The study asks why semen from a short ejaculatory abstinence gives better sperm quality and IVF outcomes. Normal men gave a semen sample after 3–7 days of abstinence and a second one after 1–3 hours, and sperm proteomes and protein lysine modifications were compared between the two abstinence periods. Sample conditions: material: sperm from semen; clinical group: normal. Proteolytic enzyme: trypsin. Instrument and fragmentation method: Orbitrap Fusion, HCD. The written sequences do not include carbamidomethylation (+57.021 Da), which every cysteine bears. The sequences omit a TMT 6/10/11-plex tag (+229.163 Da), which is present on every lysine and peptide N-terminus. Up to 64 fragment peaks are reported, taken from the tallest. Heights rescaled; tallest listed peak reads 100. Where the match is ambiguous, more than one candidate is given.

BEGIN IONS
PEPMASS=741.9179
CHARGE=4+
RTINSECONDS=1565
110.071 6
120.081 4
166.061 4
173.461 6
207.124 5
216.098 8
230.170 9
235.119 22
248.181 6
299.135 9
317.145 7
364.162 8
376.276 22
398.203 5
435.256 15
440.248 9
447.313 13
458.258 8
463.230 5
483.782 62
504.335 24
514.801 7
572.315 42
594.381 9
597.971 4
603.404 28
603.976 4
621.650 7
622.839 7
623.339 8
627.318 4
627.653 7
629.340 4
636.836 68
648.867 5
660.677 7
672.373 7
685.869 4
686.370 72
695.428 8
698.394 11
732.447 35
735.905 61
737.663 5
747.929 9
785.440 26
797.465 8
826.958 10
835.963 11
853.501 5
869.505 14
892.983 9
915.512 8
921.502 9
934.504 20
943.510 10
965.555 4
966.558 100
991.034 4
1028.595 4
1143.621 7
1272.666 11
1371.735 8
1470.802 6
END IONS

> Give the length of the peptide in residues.
22 amino acid residues.

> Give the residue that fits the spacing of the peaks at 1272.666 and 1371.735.
The separation is 99.069, consistent with valine (V) at residue mass 99.068.

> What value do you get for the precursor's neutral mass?
2963.642 Da = 4 × (m/z − 1.00728).

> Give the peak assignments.
y1 376.276
y2 504.335
y3 603.404
y4 732.447
y5 869.505
y5++ 435.256
y6 966.558
y6++ 483.782
y10++ 698.394
y11++ 747.929
y12++ 797.465
b6 915.512
b6++ 458.258
b7 1028.595
b7++ 514.801
b8 1143.621
b8++ 572.315
b9 1272.666
b9++ 636.836
b10 1371.735
b10++ 686.370
b11 1470.802
b11++ 735.905
b12++ 785.440
b13++ 835.963
b14++ 892.983
b15++ 943.510
b13-H2O++ 826.958
b15-H2O++ 934.504
precursor-NH3++++ 737.663
int PH-CO 207.124
int TN 216.098
int PH 235.119
int TNT-H2O 299.135
int TNT 317.145
int PHE 364.162
int PHEV 463.230
H immonium 110.071
cleaved tag 230.170

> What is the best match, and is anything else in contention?
#1 RIEESAIDEVVVTNTIPHEVQK 99%

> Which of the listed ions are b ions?
b6, b7, b8, b9, b10, b11, b12, b13, b14 and b15.

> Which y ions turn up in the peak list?
y1, y2, y3, y4, y5, y6, y10, y11 and y12.